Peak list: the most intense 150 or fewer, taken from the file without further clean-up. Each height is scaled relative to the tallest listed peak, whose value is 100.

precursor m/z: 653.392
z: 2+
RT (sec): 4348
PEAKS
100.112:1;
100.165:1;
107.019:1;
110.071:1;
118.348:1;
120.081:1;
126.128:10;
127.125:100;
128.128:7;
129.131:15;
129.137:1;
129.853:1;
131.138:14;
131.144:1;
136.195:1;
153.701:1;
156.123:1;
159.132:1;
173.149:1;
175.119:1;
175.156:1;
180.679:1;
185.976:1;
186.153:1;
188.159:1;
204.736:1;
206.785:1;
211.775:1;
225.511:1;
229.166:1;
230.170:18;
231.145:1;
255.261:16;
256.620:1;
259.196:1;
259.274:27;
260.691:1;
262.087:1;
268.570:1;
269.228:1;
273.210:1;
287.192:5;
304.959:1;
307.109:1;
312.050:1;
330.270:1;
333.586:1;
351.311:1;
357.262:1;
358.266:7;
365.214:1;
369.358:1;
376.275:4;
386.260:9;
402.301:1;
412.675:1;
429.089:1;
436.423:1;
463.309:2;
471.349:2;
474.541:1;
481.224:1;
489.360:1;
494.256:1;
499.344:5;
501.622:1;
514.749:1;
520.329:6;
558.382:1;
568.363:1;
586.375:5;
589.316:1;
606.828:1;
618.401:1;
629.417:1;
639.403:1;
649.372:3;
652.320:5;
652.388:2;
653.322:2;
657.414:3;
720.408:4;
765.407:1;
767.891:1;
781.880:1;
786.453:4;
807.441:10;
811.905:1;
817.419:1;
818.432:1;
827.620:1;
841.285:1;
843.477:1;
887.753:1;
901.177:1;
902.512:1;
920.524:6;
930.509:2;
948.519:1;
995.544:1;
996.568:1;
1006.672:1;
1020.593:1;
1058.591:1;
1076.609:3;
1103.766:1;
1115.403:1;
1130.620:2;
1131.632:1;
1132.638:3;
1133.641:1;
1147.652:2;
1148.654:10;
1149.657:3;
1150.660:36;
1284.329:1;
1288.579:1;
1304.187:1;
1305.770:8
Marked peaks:
y1 +K[+229.1629] 376.275
y2 +S 463.309
y3 +G 520.329
y4 +E 649.372
y5 +A 720.408
y6 +S 807.441
y7 +I 920.524
b1 +[+229.1629]-G 287.192
b2 +V 386.260
b3 +I 499.344
b4 +S 586.375
b5 +A 657.414
b6 +E 786.453
b7 +G 843.477
b8 +S 930.509
y7-H2O 902.512
b4-H2O 568.363
b5-H2O 639.403
a1 259.196
a2 358.266
a3 471.349
a4 558.382
a5 629.417
p 1305.770
tag ion 230.170
reporter 126.128
reporter 127.125
reporter 128.128
reporter 129.131
reporter 129.137
reporter 131.138
reporter 131.144
Best match: [+229.1629]-GVISAEGSK[+229.1629] 99%
Chemical formula: C51[13C]8H102N12[15N]2O18 | Calculated monoisotopic mass: 1304.7706 Da | Matched intensity: 63% | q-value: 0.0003 | Observed mass: 1304.769 Da | Order not shown by the fragments: none

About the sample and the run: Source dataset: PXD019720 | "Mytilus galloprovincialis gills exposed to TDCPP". Sample source (organism): Mytilus galloprovincialis. Sample conditions: run type: fraction series; material: gills; mixed conditions: control, solvent control (acetone) and TDCPP 10 µg/L at 7 and 28 days; extract: high pH reversed-phase peptide fraction; fraction: fraction 4. Digestion protease: trypsin. Measured on LTQ Orbitrap Elite.